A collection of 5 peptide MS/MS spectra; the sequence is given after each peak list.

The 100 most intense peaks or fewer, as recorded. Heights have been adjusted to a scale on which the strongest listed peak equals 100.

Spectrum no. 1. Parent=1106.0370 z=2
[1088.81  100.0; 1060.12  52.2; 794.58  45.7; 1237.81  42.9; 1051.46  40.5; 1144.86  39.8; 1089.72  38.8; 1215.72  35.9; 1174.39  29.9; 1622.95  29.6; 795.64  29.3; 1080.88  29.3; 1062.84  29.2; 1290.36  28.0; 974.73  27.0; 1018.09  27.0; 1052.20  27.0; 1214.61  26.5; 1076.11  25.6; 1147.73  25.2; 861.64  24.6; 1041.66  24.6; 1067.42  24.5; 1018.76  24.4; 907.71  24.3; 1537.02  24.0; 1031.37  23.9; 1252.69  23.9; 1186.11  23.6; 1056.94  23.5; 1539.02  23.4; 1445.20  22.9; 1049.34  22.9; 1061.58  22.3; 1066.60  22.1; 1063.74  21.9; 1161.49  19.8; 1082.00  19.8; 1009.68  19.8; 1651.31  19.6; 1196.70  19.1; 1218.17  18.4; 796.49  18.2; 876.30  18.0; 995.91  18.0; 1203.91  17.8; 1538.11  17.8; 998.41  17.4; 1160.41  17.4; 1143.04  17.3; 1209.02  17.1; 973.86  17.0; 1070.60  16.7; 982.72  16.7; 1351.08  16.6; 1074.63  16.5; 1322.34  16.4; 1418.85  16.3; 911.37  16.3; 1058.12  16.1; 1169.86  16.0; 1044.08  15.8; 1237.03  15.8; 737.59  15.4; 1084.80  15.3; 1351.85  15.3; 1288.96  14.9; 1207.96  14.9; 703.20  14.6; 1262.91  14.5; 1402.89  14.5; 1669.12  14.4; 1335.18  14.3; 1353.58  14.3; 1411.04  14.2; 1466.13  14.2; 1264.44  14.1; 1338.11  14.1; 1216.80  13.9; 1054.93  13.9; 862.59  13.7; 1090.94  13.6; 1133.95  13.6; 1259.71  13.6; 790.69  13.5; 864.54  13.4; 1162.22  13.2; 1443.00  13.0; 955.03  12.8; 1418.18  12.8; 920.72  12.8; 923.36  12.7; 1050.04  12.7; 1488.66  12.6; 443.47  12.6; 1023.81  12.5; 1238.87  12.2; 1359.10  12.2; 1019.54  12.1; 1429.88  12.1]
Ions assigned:
443.47: y4+
737.59: y6+
790.69: b7+
794.58: y7+
795.64: y7+ 13C
861.64: b8+
862.59: b8+ 13C
907.71: y8+
974.73: b9+
1088.81: b10+
1089.72: b10+ 13C
1237.81: y11+
1238.87: y11+ 13C
1537.02: y14+
1538.11: y14+ 13C
ID: EVDAFIDALNDTIGFFSSLH [confident]
Monoisotopic mass: 2210.0532 Da | Organism: Selaginella moellendorffii | Measured neutral mass: 2210.059 Da | Stretches of unproven order: E1-I6, D11-T12, S17-H20

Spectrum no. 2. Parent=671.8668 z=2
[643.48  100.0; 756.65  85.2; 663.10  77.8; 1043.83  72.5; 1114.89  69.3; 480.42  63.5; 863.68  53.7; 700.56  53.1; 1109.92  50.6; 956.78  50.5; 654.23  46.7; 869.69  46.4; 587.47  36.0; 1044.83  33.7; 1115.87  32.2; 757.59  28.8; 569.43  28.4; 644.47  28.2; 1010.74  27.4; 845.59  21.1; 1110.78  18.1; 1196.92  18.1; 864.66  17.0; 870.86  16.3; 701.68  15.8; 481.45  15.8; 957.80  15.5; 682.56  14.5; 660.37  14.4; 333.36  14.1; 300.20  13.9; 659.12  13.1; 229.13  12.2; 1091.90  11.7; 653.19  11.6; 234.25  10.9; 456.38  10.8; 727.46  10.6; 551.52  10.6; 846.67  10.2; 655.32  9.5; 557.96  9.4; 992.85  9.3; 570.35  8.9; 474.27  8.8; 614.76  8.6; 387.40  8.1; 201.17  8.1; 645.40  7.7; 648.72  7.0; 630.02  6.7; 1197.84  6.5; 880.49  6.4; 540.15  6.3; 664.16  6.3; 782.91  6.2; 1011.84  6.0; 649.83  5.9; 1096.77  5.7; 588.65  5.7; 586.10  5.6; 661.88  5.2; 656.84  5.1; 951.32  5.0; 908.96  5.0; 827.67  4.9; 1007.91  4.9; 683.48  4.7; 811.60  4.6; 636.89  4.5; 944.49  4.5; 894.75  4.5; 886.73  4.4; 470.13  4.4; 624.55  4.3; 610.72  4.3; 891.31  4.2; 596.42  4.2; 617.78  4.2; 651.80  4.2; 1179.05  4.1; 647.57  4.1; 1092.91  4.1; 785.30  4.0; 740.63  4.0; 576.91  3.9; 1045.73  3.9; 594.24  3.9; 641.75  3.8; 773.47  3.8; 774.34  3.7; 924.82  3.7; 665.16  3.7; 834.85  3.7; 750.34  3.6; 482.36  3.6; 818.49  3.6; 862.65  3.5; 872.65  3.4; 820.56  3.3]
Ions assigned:
234.25: y2+
333.36: y3+
387.40: b4+
456.38: b5-H2O+
480.42: y4+
481.45: y4+ 13C
557.96: y10++
569.43: b6-H2O+
570.35: b6-H2O+ 13C
587.47: b6+
588.65: b6+ 13C
614.76: y11++
643.48: y5+
644.47: y5+ 13C
663.10: prec-H2O++
682.56: b7-H2O+
683.48: b7-H2O+ 13C
700.56: b7+
701.68: b7+ 13C
756.65: y6+
757.59: y6+ 13C
845.59: b8-H2O+
846.67: b8-H2O+ 13C
863.68: b8+
864.66: b8+ 13C
869.69: y7+
870.86: y7+ 13C
956.78: y8+
957.80: y8+ 13C
1010.74: b9+
1011.84: b9+ 13C
1043.83: y9+
1044.83: y9+ 13C
1096.77: y10-H2O+
1109.92: b10+
1110.78: b10+ 13C
1114.89: y10+
1115.87: y10+ 13C
1196.92: b11+
1197.84: b11+ 13C
ID: DLASSLLYFVSK [confident]
Monoisotopic mass: 1341.7180 Da | Measured neutral mass: 1341.719 Da | Stretches of unproven order: none

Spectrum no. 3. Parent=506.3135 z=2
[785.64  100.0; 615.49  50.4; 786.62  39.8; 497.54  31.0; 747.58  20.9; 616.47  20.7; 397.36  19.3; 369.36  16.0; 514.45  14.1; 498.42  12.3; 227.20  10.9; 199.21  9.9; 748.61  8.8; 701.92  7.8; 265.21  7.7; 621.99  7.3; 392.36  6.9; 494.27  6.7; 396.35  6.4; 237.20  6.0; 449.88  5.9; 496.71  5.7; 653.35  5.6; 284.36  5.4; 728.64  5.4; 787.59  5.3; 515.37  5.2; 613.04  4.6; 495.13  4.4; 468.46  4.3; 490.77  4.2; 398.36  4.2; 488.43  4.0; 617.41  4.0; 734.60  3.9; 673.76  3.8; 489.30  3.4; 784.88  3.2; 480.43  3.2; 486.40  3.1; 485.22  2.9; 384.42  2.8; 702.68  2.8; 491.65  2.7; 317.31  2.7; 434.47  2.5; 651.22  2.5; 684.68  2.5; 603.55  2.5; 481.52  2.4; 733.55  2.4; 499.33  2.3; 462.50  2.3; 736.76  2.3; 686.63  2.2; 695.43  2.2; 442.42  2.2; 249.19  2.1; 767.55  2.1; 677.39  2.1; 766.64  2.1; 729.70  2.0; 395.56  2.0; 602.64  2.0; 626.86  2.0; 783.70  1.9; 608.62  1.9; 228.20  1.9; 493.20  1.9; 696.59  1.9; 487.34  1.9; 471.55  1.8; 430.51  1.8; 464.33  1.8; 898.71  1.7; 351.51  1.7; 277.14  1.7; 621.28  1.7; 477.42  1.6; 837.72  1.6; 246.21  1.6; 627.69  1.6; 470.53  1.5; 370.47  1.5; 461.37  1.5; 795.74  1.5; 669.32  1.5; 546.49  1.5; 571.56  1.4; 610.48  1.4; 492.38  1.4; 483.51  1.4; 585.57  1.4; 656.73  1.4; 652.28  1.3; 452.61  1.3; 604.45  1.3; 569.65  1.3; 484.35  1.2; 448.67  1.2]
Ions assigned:
199.21: a2+
227.20: b2+
284.36: b3+
369.36: a4+
397.36: b4+
398.36: b4+ 13C
480.43: b5-H2O+
497.54: prec-H2O++
514.45: y4+
515.37: y4+ 13C
615.49: y5+
616.47: y5+ 13C
728.64: y6+
729.70: y6+ 13C
767.55: y7-H2O+
785.64: y7+
786.62: y7+ 13C
ID: LLGITPLER [confident]
Monoisotopic mass: 1010.6124 Da | Measured neutral mass: 1010.612 Da | Stretches of unproven order: P6-R9

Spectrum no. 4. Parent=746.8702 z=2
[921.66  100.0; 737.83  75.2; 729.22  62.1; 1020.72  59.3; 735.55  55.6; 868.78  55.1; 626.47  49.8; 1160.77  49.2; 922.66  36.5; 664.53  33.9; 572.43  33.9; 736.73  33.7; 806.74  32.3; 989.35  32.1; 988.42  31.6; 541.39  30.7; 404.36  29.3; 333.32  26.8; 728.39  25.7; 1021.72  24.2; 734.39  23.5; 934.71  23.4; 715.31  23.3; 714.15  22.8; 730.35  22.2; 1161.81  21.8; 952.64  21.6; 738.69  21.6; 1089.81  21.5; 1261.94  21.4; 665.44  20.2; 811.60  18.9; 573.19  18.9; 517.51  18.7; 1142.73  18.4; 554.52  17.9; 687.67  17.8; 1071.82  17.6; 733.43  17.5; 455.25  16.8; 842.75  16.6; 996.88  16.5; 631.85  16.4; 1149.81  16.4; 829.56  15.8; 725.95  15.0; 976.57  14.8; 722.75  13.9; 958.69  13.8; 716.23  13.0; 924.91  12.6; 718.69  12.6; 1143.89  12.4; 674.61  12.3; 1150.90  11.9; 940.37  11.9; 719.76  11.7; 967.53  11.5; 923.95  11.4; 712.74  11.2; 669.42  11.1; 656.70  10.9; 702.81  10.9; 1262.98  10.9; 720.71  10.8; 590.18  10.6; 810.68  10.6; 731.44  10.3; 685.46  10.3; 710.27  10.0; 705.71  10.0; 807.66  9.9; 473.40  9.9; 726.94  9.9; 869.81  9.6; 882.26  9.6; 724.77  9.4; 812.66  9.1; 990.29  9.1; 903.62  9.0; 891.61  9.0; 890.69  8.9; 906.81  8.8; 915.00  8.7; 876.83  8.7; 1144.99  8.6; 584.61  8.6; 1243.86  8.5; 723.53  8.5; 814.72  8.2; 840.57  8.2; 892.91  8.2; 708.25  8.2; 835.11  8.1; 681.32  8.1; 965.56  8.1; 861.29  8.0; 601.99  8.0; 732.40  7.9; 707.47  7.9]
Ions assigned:
333.32: y3+
404.36: y4+
473.40: b4+
517.51: y5+
554.52: b5-H2O+
572.43: b5+
664.53: y6+
669.42: b6-H2O+
735.55: y7+
736.73: y7+ 13C
737.83: prec-H2O++
806.74: y8+
807.66: y8+ 13C
829.56: b8+
903.62: y9-H2O+
921.66: y9+
922.66: y9+ 13C
976.57: b9+
1020.72: y10+
1021.72: y10+ 13C
1142.73: b11-H2O+
1143.89: b11-H2O+ 13C
1149.81: y11+
1150.90: y11+ 13C
1160.77: b11+
1161.81: b11+ 13C
ID: ETLEVDAAM(ox)IATGR [confident]
Monoisotopic mass: 1491.7239 Da | Measured neutral mass: 1491.726 Da | Stretches of unproven order: E1-L3, T12-R14

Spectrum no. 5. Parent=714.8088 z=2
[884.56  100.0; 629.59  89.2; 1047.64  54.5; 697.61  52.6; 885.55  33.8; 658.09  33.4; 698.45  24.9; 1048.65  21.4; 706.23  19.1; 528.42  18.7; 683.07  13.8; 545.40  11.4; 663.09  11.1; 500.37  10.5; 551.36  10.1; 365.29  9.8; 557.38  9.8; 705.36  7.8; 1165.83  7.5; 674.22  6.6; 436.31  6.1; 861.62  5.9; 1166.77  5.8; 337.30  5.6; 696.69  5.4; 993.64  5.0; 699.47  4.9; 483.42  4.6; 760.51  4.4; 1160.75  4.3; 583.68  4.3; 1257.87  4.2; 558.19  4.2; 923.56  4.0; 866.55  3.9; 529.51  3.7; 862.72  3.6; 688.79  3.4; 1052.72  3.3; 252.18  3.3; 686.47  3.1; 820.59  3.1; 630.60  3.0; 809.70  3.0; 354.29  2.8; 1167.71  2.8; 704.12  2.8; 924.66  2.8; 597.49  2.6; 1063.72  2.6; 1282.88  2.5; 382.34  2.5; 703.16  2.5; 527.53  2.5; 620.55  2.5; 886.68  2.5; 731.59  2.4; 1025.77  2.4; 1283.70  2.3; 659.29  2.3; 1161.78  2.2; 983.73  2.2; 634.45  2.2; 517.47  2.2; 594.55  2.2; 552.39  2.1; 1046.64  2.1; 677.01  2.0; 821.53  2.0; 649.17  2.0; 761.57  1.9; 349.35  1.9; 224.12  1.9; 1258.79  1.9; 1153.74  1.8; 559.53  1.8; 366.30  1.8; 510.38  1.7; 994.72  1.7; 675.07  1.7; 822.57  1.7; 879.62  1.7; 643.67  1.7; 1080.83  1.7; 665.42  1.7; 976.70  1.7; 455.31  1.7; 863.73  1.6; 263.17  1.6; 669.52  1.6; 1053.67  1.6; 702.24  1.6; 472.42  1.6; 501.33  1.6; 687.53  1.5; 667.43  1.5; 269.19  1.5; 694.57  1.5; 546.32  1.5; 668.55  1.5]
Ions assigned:
252.18: b3-NH3+
349.35: y3+
354.29: a4+
365.29: b4-NH3+
366.30: b4-NH3+ 13C
382.34: b4+
436.31: y4+
517.47: a5+
527.53: b5-H2O+
528.42: b5-NH3+
529.51: b5-NH3+ 13C
545.40: b5+
546.32: b5+ 13C
551.36: y5+
552.39: y5+ 13C
629.59: y10++
658.09: y11++
698.45: y6+
699.47: y6+ 13C
706.23: prec-H2O++
731.59: b6+
866.55: y7-H2O+
884.56: y7+
885.55: y7+ 13C
993.64: b8+
994.72: b8+ 13C
1047.64: y8+
1048.65: y8+ 13C
1160.75: y9+
1161.78: y9+ 13C
ID: NGPLYWM(ox)DSSDK [confident]
Monoisotopic mass: 1427.6027 Da | Measured neutral mass: 1427.603 Da | Stretches of unproven order: S10-K12

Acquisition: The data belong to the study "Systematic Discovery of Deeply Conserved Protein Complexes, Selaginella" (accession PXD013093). The sample analysed here came from Selaginella moellendorffii. Proteins were proteolysed with trypsin. Instrument for these spectra: Orbitrap Fusion Lumos. Fragment tolerance: 0.5 m/z.